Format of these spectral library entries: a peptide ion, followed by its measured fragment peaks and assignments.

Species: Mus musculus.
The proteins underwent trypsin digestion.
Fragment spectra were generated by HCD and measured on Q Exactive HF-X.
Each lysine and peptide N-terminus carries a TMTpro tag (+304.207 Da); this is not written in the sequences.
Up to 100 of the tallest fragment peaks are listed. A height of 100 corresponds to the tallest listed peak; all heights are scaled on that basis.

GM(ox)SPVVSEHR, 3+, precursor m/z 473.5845
110.072 60 imm(H)
112.087 3 imm(R-NH3)
115.087 3
116.071 3
136.076 4
138.067 3
155.093 2
156.077 3
157.098 4 int(SP-CO)
158.093 7 y1-NH3
169.134 42 int(PV-CO)
175.119 50 y1
185.093 5 int(SP)
187.108 3 int(VS)
197.129 10 int(PV)
203.833 2
209.143 5
221.104 3
233.181 5
236.123 2
243.654 10
245.077 4
249.098 3 int(EH-H2O)
252.146 9
252.659 4
255.140 12
257.651 8
264.630 4 y4++
267.109 9 int(EH)
275.653 6
277.141 2
278.126 2
284.161 2 int(SPV)
284.659 10
289.651 22
292.180 6
294.168 4 y2-H2O
295.152 11 y2-NH3
298.656 5
301.186 3
302.653 3
302.667 6
305.215 4 cleaved tag
306.178 3
312.179 61 y2
323.226 6
324.180 16
328.215 12
333.185 4
336.131 3 int(SEH-H2O)
338.177 6
342.214 3
342.714 3
347.182 2
354.142 3 int(SEH)
361.234 3
362.236 45 b1
364.126 3
400.147 7
405.281 2
406.185 3
408.758 3
409.262 3
412.225 3 y7++
417.280 7
419.259 3
424.196 3 y3-NH3
433.274 15
441.222 6 y3
445.275 13 b2-CH4SO
453.209 4 int(VSEH)
463.285 4
468.221 4
504.311 10
509.273 40 b2
510.244 2 y4-H2O
511.228 7 y4-NH3
514.296 9
518.365 3
528.223 3
528.254 67 y4
532.307 28 b3-CH4SO
546.360 16
567.291 3
568.311 17 a3
577.634 2
578.294 26 b3-H2O
595.305 3
596.305 82 b3
609.311 5 y5-H2O
610.295 6 y5-NH3
627.322 100 y5
700.434 6
702.128 2
702.172 3
726.391 30 y6
728.428 7 b5-CH4SO
764.431 4 a5
792.428 8 b5
823.444 25 y7
P(correct): 0.99

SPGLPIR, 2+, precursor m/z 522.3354
110.072 3
112.088 3 imm(R-NH3)
115.087 2
116.072 3
136.077 1
155.082 3
157.110 1 y1-H2O
158.093 4 y1-NH3
175.087 2
175.120 38 y1
183.150 14
211.145 11
220.378 1
220.627 1
228.172 4
229.156 2
230.115 1
233.181 1
233.189 3
234.185 3
240.172 3
242.115 2
255.147 2
259.107 1
268.167 7 int(PGL)
271.178 5 y2-NH3
292.185 12
302.337 1
305.222 2
321.210 4
323.226 4
325.225 5
327.205 1
343.236 1
350.221 1
364.259 2 a1
365.221 2 int(PGLP)
368.231 30 y3-NH3
378.737 3
385.258 11 y3
392.255 13 b1
433.281 1
450.310 1
451.328 1
469.281 2
470.277 1
478.306 2 int(PGLPI)
479.265 3
480.262 2
481.316 2 y4-NH3
497.274 3
498.272 3
498.344 1 y4
546.329 15 b3
555.364 1 y5
592.385 2
618.366 1
631.419 11 a4
635.391 9 y6-NH3
652.376 1
652.417 18 y6
659.414 25 b4
739.450 2
756.467 2 b5
793.461 3
810.487 3
811.484 4
821.493 1
847.477 1
851.515 2
852.512 2
863.514 2
864.501 11
865.497 12
868.504 2
869.551 2 b6
881.525 97
882.523 100
885.532 10
909.520 7
912.518 2
P(correct): 0.98

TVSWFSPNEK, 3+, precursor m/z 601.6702
110.072 14
110.568 4
120.081 100 imm(F)
136.076 6
140.543 5
155.082 9
155.818 4
157.098 10
158.093 7
159.092 46 imm(W)
167.082 9
169.134 7
173.129 11
173.683 6
175.119 32
183.149 11
187.087 8
211.145 5
211.483 41
212.103 35 int(PN)
215.139 9
233.181 11
233.297 5
240.134 18
242.150 6
243.154 7
251.203 5
285.120 6
302.172 6
302.656 11
305.215 18 cleaved tag
312.179 5
313.187 11
323.227 6
325.149 5
341.147 6 int(PNE)
359.194 6
387.720 14 y4-NH3++
388.290 8
393.717 13
396.200 6
396.235 19 y4++
406.264 18 b1
413.226 11
422.729 7
451.321 41 y1
477.337 6 a2
480.193 5
505.334 17 b2
548.374 7
562.354 8 y2-H2O
564.372 5 a3
574.355 17 b3-H2O
576.290 26
580.364 31 y2
591.362 6
592.365 51 b3
677.383 14 y3-NH3
689.374 12
694.408 30 y3
732.439 5
750.449 21 a4
760.435 15 b4-H2O
778.445 39 b4
786.426 46
791.460 19 y4
796.455 8
843.448 60
878.492 7 y5
897.521 8 a5
925.510 8 b5
944.497 48
981.353 5
994.531 7 b6-H2O
1113.940 5
1335.666 7 b9-NH3
P(correct): 0.99

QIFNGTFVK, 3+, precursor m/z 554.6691
120.081 100 imm(F)
136.076 1
146.097 1
159.092 5
172.072 3 int(NG)
175.119 1
179.170 1
201.124 1
203.118 1
210.088 2
211.512 3
217.097 1
219.150 7 int(FV-CO)
221.129 4 int(TF-CO)
228.098 2
229.119 1
233.181 6
238.082 3
247.145 1 int(FV)
249.124 2 int(TF)
255.109 5
260.140 2
262.119 5 int(FN)
273.684 1
288.135 2
302.664 1
305.213 5 cleaved tag
319.141 2 int(FNG)
322.242 1
339.146 1
347.217 1
357.156 3
375.167 1
385.151 5
388.290 2
405.280 4 a1
432.273 2
432.750 7
433.275 42 b1
434.260 1
450.320 2
451.322 50 y1
452.250 2
518.364 9 a2
523.287 3
525.291 4
529.333 2 b2-NH3
533.805 1
545.354 2
546.359 45 b2
549.391 1
550.391 30 y2
565.302 2
637.404 1
648.337 1
665.433 3 a3
667.350 1
687.401 3
688.403 3
692.426 1
693.428 18 b3
697.459 12 y3
710.455 3
751.398 3
752.403 6
798.504 1 y4
807.470 6 b4
837.518 1 y5-H2O
855.526 1 y5
864.493 5 b5
920.520 2
921.515 2
930.514 2
937.545 2 a6
946.540 1
947.533 7 b6-H2O
965.539 3 b6
P(correct): 0.99